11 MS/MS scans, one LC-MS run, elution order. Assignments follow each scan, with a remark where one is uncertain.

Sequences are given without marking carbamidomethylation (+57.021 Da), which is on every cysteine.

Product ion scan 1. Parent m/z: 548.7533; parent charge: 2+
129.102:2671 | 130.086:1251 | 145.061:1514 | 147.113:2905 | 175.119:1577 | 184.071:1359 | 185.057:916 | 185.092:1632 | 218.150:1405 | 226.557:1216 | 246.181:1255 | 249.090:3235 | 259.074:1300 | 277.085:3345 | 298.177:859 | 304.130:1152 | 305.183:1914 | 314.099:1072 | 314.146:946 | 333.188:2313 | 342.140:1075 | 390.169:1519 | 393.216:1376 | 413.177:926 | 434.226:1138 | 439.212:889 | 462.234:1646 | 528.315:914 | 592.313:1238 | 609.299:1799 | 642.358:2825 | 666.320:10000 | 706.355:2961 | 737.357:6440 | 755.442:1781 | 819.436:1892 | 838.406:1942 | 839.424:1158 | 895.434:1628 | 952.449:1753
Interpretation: GSGGTAGFEGTR [0.99]
Precursor mass error: -2.2 ppm; Taxon: Fervidobacterium pennivorans
Identified fragments: y1 175.12, y3 333.19, y4 462.23, y5 609.30, y6 666.32, y7 737.36, y8 838.41, y9 895.43, y10 952.45, b2 145.06, y9-H2O^2+ 439.21, b3-H2O 184.07, b5-H2O 342.14, b6-H2O 413.18

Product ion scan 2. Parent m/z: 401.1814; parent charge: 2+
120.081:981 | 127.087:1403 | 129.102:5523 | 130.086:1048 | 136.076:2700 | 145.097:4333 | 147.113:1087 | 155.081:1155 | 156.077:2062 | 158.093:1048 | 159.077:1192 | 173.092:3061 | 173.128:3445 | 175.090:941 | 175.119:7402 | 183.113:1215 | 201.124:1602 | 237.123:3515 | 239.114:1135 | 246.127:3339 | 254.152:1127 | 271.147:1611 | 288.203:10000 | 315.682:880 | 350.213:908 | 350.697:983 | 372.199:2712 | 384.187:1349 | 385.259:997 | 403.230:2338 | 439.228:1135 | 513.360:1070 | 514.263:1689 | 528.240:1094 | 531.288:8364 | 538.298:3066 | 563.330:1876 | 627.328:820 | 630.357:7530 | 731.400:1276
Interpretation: CIGVDTH [0.30]
Identified fragments: y1 156.08, y5 528.24, y2-H2O 239.11, a2 246.13

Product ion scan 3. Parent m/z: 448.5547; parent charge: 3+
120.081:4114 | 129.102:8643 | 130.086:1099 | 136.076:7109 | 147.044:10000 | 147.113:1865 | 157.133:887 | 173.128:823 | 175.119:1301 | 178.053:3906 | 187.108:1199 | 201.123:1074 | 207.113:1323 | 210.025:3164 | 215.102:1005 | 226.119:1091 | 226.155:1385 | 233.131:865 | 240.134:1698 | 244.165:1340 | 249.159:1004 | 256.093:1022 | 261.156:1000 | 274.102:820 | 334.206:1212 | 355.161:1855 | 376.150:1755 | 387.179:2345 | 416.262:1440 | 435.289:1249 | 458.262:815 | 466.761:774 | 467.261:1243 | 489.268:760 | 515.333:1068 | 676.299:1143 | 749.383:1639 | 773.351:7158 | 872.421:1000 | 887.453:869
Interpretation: VDGTVVPCGHFR [0.85]
Precursor mass error: -2.2 ppm; Taxon: Fervidobacterium pennivorans
Identified fragments: y1 175.12, y5 676.30, y6 773.35, y6^2+ 387.18, y7 872.42, b2 215.10, b4-H2O 355.16, a2 187.11, int. DGT-H2O 256.09, int. DGT 274.10, immonium F 120.08

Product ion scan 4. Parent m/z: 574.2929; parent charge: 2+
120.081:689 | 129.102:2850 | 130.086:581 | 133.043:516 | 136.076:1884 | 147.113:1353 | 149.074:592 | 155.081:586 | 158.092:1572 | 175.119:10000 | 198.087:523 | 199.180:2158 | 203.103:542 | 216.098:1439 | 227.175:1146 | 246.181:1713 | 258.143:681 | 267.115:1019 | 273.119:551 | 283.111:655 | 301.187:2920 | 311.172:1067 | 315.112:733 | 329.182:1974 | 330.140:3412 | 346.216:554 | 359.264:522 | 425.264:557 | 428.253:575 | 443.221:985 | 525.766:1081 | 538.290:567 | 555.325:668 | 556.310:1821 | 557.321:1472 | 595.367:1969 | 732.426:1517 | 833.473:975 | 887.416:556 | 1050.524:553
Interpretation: PGCTHGIIHR [0.99]
Precursor mass error: -0.3 ppm; Taxon: Fervidobacterium pennivorans
Identified fragments: y1 175.12, y3 425.26, y5 595.37, y6 732.43, y7 833.47, y9 1050.52, y9^2+ 525.77, b2 155.08, b3 315.11, y1-NH3 158.09, immonium C(cam) 133.04

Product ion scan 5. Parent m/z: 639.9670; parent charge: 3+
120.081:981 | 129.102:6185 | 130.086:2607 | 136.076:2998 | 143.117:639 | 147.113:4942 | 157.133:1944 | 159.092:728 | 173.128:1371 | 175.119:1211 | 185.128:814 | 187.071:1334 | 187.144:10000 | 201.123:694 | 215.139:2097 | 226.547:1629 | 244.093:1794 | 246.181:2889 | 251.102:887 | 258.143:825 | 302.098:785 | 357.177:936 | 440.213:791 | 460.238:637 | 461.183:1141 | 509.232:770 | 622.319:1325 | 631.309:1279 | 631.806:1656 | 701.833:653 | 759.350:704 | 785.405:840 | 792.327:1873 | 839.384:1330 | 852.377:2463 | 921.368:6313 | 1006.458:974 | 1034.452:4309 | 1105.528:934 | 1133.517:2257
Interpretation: TLGEDYTNSVRDEYQK [0.85]
Precursor mass error: +2.1 ppm; Taxon: Fervidobacterium pennivorans
Identified fragments: y1 147.11, y11^2+ 701.83, y12^2+ 759.35, y14^2+ 852.38, b2 215.14, y1-H2O 129.10, y1-NH3 130.09, y2-NH3 258.14, y7-H2O^2+ 460.24, a2 187.14, int. GED 302.10, immonium Y 136.08

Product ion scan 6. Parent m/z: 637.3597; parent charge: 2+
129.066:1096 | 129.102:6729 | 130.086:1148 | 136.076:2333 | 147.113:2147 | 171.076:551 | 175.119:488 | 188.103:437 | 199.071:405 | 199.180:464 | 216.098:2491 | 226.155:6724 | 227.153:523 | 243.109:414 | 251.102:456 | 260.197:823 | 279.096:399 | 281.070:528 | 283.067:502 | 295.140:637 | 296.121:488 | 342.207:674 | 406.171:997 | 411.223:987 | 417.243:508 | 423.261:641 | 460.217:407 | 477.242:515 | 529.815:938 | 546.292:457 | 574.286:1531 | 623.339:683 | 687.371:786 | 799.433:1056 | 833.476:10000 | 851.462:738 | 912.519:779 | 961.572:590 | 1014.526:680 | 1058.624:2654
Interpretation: TNPKPIAEYIK [0.99]
Precursor mass error: -2.3 ppm; Taxon: Fervidobacterium pennivorans
Identified fragments: y1 147.11, y2 260.20, y3 423.26, y5 623.34, y7 833.48, y7^2+ 417.24, y8 961.57, y9 1058.62, y9^2+ 529.82, b2 216.10, b8 851.46, b9 1014.53, y1-H2O 129.10, y1-NH3 130.09, b2-NH3 199.07, b3-H2O 295.14, b3-NH3 296.12, a2 188.10, int. PK 226.16, int. PIAE 411.22, int. PIAEY 574.29, int. PIAEYI 687.37, immonium Y 136.08

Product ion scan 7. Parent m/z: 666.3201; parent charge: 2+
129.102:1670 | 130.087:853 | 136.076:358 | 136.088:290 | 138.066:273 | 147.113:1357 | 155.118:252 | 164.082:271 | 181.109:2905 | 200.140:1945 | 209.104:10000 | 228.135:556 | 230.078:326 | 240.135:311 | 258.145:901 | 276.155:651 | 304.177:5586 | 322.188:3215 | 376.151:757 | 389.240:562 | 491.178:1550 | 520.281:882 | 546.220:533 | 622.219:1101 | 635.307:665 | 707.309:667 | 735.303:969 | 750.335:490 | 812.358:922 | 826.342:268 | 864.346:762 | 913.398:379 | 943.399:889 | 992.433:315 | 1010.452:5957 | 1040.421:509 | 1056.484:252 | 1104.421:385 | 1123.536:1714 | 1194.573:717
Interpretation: HAIPYDDMLEK [0.99]
Precursor mass error: +2.2 ppm; Taxon: Fervidobacterium pennivorans
Identified fragments: y1 147.11, y2 276.16, y3 389.24, y4 520.28, y5 635.31, y6 750.34, y7 913.40, y8 1010.45, y9 1123.54, y10 1194.57, b2 209.10, b3 322.19, b7 812.36, b8 943.40, b9 1056.48, y1-H2O 129.10, y1-NH3 130.09, y2-H2O 258.15, y8-H2O 992.43, b3-H2O 304.18, a2 181.11, int. PYD 376.15, int. PYDD 491.18, int. PYDDM 622.22, int. PYDDML 735.30, immonium Y 136.08

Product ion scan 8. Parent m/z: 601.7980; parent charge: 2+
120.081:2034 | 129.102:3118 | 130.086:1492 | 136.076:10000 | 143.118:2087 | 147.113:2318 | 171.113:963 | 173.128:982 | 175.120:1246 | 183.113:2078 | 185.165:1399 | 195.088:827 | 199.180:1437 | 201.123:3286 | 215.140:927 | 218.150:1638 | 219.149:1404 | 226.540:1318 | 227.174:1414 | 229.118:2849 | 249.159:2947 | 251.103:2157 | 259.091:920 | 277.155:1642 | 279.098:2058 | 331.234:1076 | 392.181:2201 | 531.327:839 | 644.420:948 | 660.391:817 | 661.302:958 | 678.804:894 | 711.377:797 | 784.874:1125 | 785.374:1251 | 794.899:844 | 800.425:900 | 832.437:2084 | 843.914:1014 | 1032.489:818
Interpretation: GIEEIEEIDR [0.40]
Identified fragments: y1 175.12, y5 661.30, y8 1032.49, b2 171.11, a2 143.12

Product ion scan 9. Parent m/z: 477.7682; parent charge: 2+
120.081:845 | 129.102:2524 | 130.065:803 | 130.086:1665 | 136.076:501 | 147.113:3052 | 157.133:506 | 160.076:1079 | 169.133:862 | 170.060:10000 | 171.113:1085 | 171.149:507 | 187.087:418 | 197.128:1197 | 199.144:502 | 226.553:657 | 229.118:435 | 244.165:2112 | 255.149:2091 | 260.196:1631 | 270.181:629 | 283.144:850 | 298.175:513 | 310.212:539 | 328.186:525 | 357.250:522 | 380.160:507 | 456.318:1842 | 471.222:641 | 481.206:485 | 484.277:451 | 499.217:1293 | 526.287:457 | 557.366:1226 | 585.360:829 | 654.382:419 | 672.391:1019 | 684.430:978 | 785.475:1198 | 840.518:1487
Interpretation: QPGSEVPLK [0.99]
Precursor mass error: +3.8 ppm; Taxon: Fervidobacterium pennivorans
Identified fragments: y1 147.11, y2 260.20, y3 357.25, y4 456.32, y5 585.36, y6 672.39, b3 283.14, b5 499.22, y1-H2O 129.10, y1-NH3 130.09, y6-H2O 654.38, y6-NH3^2+ 328.19, b5-H2O 481.21, a3 255.15, a5 471.22, int. VPL 310.21

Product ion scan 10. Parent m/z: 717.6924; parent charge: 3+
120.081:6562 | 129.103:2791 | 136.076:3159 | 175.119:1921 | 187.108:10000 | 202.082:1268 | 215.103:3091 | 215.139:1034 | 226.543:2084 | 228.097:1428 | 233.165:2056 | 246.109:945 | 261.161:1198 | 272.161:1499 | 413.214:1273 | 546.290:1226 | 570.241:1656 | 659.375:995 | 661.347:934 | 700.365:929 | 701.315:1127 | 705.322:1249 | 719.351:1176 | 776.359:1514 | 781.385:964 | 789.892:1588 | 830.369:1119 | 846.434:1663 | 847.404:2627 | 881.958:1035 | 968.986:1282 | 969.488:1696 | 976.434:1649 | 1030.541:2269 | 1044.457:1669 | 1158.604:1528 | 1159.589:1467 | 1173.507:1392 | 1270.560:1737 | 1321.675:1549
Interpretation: DVSSALEQYQNEKIELER [0.99]
Precursor mass error: +2.9 ppm; Taxon: Fervidobacterium pennivorans
Identified fragments: y1 175.12, y4 546.29, y5 659.38, y9 1158.60, y10 1321.68, y10^2+ 661.35, y12^2+ 789.89, y13^2+ 846.43, y14^2+ 881.96, y16^2+ 968.99, b2 215.10, y12-NH3^2+ 781.39, b9-NH3 976.43, a2 187.11, int. SSA-H2O 228.10, int. SSA 246.11, int. SAL 272.16, immonium Y 136.08, y16^2+ isotope 969.49

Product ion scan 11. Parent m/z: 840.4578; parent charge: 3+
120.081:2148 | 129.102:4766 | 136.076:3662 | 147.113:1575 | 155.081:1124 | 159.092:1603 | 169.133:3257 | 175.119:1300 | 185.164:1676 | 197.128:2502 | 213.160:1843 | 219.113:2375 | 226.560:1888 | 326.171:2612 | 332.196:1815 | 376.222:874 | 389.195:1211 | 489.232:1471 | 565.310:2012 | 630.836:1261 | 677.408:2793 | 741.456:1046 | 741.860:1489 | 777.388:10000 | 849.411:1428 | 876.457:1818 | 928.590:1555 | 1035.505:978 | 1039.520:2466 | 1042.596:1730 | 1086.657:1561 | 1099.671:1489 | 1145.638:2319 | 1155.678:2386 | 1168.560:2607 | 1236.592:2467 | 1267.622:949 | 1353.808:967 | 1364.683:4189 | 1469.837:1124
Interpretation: KYLKPGMDVLDLGCGSGILGILAK picked at isotope +1 [0.60]
Identified fragments: y1 147.11, y10 928.59, b10 1145.64, b11^2+ 630.84, y1-H2O 129.10, immonium Y 136.08

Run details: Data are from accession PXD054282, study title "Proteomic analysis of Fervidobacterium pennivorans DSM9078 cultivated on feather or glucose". The sample was obtained from Fervidobacterium pennivorans DSM 9078. Sample conditions: strain: DSM 9078; genome: CP003260. Peptides were generated by digestion with trypsin. The peptides were measured on Orbitrap Exploris 480.